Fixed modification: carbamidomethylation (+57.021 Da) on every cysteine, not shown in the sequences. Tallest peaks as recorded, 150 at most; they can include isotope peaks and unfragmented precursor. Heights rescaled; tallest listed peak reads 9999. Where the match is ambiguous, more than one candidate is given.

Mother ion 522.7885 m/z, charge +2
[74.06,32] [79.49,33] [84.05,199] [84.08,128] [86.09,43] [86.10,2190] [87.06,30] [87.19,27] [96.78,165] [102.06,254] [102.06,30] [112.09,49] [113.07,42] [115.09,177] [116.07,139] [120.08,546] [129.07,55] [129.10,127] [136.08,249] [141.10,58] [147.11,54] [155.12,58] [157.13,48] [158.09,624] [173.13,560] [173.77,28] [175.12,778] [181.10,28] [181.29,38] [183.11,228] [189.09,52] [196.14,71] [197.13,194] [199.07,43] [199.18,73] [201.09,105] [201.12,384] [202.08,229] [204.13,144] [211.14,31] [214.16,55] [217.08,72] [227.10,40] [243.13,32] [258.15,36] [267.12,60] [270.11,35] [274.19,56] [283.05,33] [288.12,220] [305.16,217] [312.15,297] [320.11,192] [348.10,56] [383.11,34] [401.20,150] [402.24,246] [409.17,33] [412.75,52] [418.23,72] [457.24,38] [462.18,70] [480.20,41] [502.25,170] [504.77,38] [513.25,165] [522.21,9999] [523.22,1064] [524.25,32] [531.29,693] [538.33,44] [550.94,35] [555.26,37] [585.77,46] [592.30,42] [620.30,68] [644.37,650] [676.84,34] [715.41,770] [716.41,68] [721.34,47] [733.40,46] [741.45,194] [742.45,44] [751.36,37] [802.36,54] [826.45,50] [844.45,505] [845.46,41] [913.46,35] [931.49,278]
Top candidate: LSEALEQVR
Probability: 0.99
Other possibilities: none
Mods: none
Theoretical neutral mass: 1043.5611 Da
Mass error: +1.3 ppm
Species: Escherichia coli
Fragment annotation: 86.10: imm. L/I, 175.12: y1+, 715.41: y6+, 531.29: y4+, 644.37: y5+, 158.09: y1-NH3+, 173.13: a2+, 844.45: y7+, 201.12: b2+, 312.15: b3-H2O+, 931.49: y8+, 102.06: imm. E, 402.24: y3+, 183.11: b2-H2O+, 288.12: int(SEA), 84.05: imm. E-H2O, 401.20: b4+, 201.09: int(EA), 217.08: int(SE), 716.41: y6+ isotope, 274.19: y2+, 189.09: int(SE-CO), 826.45: y7-H2O+, 112.09: imm. R-NH3, 199.07: int(SE-H2O), 845.46: y7+ isotope, 457.24: y8-H2O++, 243.13: int(LE)

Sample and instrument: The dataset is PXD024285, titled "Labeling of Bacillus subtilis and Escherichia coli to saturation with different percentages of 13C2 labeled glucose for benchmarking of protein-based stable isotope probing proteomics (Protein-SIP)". The study's record names Escherichia coli and Bacillus subtilis subsp. subtilis 6051-HGW. Recorded for this sample: strain: K12; material: cells; medium: M9 minimal medium with glucose; treatment: glucose-2-13C labeling; dose: 0% 13C2 glucose (natural abundance). The peptides come from proteins digested with trypsin. Instrument: Q Exactive Plus, HCD.